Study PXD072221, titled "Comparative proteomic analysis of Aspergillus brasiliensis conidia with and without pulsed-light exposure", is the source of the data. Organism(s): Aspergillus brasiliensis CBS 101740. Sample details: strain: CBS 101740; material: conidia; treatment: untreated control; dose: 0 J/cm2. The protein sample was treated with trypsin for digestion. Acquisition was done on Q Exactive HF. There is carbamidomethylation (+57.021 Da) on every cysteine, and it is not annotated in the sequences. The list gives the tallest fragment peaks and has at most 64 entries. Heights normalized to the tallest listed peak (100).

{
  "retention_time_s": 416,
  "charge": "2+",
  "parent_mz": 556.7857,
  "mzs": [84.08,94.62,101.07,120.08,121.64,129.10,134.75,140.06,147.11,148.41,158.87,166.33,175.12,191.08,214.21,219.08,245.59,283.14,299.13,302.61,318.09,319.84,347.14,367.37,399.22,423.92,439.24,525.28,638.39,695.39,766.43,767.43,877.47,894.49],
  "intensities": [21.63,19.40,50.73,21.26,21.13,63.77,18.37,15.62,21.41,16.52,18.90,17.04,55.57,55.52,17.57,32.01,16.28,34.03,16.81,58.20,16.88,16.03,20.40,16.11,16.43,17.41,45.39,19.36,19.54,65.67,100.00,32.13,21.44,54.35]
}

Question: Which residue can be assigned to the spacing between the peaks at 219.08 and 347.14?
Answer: The residue mass of glutamine (Q) is 128.06, which matches the gap of 128.06.

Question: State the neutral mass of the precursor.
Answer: 1111.557 Da, which is the difference m/z − 1.00728 multiplied by 2.

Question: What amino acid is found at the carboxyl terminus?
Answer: Arginine [R].

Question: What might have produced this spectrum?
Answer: M[Oxidation]AQAGLNHVR (confident, 99%)

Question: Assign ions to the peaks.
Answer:
101.07  imm(Q)
175.12  y1
191.08  a2
219.08  b2
283.14  b3-CH4SO
347.14  b3
439.24  y8-NH3++
525.28  y4
638.39  y5
695.39  y6
766.43  y7
877.47  y8-NH3
894.49  y8

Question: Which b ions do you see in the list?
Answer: b2 and b3.